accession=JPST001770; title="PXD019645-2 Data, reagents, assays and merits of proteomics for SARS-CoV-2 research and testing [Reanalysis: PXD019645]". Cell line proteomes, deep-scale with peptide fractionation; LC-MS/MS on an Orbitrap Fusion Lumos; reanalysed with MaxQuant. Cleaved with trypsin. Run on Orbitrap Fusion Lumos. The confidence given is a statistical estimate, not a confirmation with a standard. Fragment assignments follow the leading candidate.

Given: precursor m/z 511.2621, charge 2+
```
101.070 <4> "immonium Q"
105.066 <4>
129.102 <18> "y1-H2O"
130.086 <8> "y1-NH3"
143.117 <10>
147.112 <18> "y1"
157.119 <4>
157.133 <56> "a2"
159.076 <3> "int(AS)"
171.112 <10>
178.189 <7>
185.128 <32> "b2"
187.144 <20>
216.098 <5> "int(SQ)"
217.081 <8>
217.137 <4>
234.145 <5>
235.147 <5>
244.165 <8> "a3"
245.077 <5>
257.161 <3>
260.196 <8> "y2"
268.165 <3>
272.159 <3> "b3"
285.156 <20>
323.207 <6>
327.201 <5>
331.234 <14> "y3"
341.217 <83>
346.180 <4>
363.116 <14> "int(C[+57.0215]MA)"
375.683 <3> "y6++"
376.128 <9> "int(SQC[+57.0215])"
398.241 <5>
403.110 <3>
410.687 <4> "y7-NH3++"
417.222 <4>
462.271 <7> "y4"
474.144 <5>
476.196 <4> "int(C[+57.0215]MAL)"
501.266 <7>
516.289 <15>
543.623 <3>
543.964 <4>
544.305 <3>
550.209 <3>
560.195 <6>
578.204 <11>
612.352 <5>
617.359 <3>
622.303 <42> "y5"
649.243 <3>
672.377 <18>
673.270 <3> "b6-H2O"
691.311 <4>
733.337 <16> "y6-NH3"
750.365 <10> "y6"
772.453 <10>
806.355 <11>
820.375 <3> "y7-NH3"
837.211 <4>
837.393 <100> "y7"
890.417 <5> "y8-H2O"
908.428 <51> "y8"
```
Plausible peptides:
* LASQC[+57.0215]MALK, 99%
Modified residues: carbamidomethylation on C5 | Formula: C42H76N12O13S2 | Theoretical neutral mass: 1020.5096 Da | Error: +0.0 ppm | Share of listed intensity explained: 58% | Cleavages seen: 8 of 8 | Neutral mass: 1020.510 Da | Order taken from the database: none